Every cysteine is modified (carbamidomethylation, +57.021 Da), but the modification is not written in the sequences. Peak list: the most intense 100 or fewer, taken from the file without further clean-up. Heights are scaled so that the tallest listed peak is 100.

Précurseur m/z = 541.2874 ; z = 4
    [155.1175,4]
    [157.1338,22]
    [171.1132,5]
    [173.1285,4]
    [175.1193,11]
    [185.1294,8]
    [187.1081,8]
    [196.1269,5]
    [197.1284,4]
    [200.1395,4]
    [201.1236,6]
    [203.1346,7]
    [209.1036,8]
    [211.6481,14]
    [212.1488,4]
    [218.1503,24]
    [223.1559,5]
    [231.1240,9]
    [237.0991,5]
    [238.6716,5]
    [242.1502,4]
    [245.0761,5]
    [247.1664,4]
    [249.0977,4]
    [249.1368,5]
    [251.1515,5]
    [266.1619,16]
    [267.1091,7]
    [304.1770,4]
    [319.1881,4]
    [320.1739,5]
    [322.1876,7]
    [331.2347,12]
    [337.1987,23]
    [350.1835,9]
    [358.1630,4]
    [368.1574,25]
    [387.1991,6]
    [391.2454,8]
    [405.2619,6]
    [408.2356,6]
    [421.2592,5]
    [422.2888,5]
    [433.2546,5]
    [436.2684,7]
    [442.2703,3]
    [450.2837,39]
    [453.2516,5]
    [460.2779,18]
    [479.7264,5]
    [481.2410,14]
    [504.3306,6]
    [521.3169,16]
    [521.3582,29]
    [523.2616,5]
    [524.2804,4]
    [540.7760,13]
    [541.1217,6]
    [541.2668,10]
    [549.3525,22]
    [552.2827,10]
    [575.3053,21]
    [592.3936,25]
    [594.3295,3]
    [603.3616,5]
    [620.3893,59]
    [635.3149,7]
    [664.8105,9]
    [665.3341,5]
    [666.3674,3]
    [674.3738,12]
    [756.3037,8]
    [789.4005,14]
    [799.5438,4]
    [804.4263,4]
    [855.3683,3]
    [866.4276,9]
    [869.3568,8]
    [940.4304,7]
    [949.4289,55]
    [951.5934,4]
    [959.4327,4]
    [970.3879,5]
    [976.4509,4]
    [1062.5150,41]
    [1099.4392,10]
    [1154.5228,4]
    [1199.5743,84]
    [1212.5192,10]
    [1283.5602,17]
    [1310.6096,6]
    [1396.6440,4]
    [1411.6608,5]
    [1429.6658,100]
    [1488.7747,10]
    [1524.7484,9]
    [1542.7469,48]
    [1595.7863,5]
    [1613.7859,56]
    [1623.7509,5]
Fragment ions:
1429.67,y_12
1199.57,y_10
620.39,b_6
1613.79,y_14
949.43,y_8
1542.75,y_13
1062.52,y_9
450.28,b_4
521.36,a_5
368.16,internal-TEH
592.39,a_6
218.15,y_2
337.20,b_3
157.13,internal-AI-CO
549.35,b_5
575.31,y_5
460.28,y_4
266.16,b_2
789.40,y_7
481.24,internal-ITEH
674.37,y_6
331.23,y_3
1488.77,b_13
664.81,y_11++
1524.75,y_13-H2O
209.10,internal-HA
185.13,internal-AI
267.11,internal-EH
322.19,internal-HAI
1310.61,y_11-H2O
201.12,y_2-NH3
245.08,internal-DE
171.11,internal-VA
223.16,internal-HI-CO
251.15,internal-HI
422.29,a_4
1595.79,y_14-H2O
603.36,b_6-NH3
433.25,b_4-NH3
249.14,b_2-NH3
421.26,internal-HAIV
1411.66,y_12-H2O
320.17,b_3-NH3
358.16,internal-DEL
200.14,y_2-H2O
319.19,b_3-H2O
249.10,internal-EH-H2O
442.27,y_4-H2O
Proposed peptide: KHAIVAITEHICDVDELAK
Reliability: very high
Alternative assignments: none close
Chemical formula: C94H156N26O30S; Theoretical neutral mass: 2161.1201 Da; Precursor error: +0.2 ppm; Bond coverage: 16 of 18

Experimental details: The sample material stems from Enterobacter cloacae. Recorded for this sample: strain: ATCC 23355; material: cell lysate; extract: streptavidin enrichment of click-labelled proteins. The peptides come from proteins digested with trypsin. Instrument: Q Exactive Plus. Charge deconvolution was applied to those fragments whose charge was readable.